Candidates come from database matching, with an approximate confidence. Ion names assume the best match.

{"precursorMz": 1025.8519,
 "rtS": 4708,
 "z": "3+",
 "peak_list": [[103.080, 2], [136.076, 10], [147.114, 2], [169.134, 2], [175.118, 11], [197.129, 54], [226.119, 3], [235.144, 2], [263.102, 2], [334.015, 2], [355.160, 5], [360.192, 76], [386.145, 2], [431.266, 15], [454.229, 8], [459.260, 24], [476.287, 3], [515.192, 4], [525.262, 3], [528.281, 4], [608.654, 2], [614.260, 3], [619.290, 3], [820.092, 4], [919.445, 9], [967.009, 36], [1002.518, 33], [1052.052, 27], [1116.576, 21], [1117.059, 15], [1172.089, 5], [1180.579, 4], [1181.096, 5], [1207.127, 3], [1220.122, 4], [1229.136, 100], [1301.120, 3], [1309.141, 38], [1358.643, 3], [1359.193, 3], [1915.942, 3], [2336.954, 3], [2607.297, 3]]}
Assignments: y1 = 175.118, y4 = 476.287, y7 = 919.445, y15^2 = 967.009, y16^2 = 1002.518, y17^2 = 1052.052, y18^2 = 1116.576, y20^2 = 1229.136, y21^2 = 1309.141, b2 = 197.129, b3 = 360.192, b4 = 459.260, b5 = 619.290, y19-NH3^2 = 1172.089, y20-H2O^2 = 1220.122, a2 = 169.134, a4 = 431.266, PQ internal = 226.119, PQE internal = 355.160, PQEV internal = 454.229, C(+57.02)PQE internal = 515.192, Y immonium = 136.076
Peptide: (+26.02)-LGYVC(+57.02)PQEVAPMLQQFIRPWC(+57.02)TSLR
Reliability: 40%
Precursor neutral mass: 3074.534 Da

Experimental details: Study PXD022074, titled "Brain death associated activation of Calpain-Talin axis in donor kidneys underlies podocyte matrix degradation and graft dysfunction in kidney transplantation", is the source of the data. Sample from Homo sapiens. Recorded for this sample: run type: fraction series; material: kidney cortex biopsy, pooled; fraction: gel slice 08. The proteins had been digested by trypsin. Analysis was carried out on Q Exactive HF.